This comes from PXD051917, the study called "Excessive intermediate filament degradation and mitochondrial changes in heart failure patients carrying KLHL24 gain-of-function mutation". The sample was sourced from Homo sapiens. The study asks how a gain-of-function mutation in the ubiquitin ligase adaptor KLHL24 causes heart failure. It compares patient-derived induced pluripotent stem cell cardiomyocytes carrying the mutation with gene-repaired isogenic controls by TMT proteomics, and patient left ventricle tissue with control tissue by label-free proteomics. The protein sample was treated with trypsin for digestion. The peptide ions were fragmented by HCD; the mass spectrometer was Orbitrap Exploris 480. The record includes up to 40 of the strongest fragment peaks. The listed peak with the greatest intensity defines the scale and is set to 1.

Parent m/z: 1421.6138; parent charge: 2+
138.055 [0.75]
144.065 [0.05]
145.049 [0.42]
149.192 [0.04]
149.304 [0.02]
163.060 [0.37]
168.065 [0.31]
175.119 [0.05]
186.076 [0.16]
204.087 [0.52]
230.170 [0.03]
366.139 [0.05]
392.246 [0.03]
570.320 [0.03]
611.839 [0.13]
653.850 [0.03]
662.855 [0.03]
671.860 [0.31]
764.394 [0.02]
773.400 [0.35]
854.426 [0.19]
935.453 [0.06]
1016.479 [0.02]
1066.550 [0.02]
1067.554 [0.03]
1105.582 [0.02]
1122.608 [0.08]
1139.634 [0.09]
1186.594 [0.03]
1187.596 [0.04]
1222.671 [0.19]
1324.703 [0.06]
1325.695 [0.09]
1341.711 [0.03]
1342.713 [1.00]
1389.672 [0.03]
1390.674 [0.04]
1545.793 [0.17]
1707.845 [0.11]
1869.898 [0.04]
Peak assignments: 175.119 is y1, 392.246 is b1, 138.055 is HexNAc fragment oxonium, 144.065 is HexNAc fragment oxonium, 168.065 is HexNAc-2H2O oxonium, 186.076 is HexNAc-H2O oxonium, 204.087 is HexNAc oxonium, 366.139 is HexHexNAc oxonium, 570.320 is Y0(2+), 671.860 is Y1(2+), 773.400 is Y2(2+), 854.426 is Y3(2+), 935.453 is Y4(2+), 1016.479 is Y5(2+), 1139.634 is Y0, 1342.713 is Y1, 1545.793 is Y2, 1707.845 is Y3, 1869.898 is Y4
ID: (+304.21)-SLSN(+1702.58)STAR (90%)
Calculated monoisotopic mass: 2841.2080 Da | Precursor error: +1.8 ppm | Intensity explained: 71% | Bond coverage: 2 of 7 | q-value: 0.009 | Precursor neutral mass: 2841.213 Da